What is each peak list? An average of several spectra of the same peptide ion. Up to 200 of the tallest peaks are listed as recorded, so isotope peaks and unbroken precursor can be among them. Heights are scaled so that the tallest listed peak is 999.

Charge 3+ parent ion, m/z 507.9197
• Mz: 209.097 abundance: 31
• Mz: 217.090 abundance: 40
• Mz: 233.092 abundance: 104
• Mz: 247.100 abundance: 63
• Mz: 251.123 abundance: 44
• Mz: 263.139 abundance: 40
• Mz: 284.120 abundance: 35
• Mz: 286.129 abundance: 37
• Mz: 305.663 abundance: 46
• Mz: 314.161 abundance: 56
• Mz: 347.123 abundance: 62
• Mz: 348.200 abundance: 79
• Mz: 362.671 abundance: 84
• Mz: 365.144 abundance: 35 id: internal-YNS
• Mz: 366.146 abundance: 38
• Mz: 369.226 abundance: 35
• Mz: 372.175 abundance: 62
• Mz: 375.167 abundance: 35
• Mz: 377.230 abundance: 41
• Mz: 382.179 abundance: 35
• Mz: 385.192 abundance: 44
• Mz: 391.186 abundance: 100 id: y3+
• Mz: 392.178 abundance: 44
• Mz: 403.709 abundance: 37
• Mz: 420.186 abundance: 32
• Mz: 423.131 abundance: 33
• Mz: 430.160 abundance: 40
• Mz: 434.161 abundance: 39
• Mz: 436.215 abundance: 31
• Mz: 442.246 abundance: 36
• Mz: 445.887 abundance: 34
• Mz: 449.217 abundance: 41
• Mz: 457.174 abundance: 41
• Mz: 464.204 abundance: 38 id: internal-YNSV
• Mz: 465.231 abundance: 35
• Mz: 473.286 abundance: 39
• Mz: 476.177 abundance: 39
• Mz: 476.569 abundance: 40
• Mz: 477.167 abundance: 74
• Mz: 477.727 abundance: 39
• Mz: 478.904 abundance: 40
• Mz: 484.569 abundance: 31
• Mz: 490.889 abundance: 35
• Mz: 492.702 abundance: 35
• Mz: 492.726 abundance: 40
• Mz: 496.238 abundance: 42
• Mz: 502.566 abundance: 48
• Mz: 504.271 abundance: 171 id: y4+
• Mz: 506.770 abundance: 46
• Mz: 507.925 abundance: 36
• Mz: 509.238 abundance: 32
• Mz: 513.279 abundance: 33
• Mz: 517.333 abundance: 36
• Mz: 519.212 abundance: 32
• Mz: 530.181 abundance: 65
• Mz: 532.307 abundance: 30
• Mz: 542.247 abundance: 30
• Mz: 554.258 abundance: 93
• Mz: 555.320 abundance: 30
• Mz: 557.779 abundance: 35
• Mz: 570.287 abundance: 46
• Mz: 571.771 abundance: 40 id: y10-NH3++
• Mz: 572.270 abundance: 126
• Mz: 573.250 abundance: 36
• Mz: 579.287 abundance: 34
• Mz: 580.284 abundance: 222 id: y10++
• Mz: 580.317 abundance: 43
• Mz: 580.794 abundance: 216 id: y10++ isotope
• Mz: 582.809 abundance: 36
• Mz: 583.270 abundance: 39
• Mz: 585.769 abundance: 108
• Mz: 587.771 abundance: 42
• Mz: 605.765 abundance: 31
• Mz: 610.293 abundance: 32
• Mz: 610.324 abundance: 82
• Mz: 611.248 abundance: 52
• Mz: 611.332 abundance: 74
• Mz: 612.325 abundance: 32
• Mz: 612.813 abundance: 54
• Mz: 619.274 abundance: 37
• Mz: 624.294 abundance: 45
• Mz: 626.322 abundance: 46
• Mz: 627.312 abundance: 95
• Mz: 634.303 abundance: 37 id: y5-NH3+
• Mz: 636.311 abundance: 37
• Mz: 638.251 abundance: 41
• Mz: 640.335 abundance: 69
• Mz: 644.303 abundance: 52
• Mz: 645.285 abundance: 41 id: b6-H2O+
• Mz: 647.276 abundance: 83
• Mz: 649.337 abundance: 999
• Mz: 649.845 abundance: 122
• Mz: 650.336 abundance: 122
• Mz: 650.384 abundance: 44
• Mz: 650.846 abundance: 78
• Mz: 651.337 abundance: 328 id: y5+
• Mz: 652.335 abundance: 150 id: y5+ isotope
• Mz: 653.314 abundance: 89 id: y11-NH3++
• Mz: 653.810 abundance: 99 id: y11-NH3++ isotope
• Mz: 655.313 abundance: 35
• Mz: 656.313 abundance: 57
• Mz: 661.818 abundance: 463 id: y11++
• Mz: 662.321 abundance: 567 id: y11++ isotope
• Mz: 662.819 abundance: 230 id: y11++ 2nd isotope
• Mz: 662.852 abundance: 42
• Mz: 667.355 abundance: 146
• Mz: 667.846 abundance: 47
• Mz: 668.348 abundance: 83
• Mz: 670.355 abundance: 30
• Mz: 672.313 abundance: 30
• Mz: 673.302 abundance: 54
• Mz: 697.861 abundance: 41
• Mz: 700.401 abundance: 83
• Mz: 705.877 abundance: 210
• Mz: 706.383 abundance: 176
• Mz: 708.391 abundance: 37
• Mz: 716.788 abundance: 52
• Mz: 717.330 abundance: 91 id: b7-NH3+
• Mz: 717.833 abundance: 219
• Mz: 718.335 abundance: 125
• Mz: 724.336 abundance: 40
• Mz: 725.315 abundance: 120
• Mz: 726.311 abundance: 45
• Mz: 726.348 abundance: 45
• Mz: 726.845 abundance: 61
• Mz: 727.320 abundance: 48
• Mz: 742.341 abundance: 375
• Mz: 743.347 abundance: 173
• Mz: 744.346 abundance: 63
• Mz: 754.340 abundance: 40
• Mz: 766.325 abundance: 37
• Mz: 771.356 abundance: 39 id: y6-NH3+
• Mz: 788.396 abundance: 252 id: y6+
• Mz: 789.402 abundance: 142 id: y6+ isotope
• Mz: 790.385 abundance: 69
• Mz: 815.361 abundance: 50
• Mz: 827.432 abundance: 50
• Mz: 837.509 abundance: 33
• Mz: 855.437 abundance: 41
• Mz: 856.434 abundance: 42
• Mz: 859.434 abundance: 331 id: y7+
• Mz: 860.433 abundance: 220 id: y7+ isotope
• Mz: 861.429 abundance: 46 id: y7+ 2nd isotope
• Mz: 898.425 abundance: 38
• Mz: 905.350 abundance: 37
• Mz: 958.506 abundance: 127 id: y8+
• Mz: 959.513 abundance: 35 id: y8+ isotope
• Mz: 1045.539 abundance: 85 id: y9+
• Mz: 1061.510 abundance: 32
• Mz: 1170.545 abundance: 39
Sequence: AQYNSVAHFLESR - confident, 99%
Modifications: none; Calculated monoisotopic mass: 1520.7372 Da; Matched intensity: 34%; Bond coverage: 9 of 12

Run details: Sampled organism(s): Zea mays. Precursor fragmentation: CID.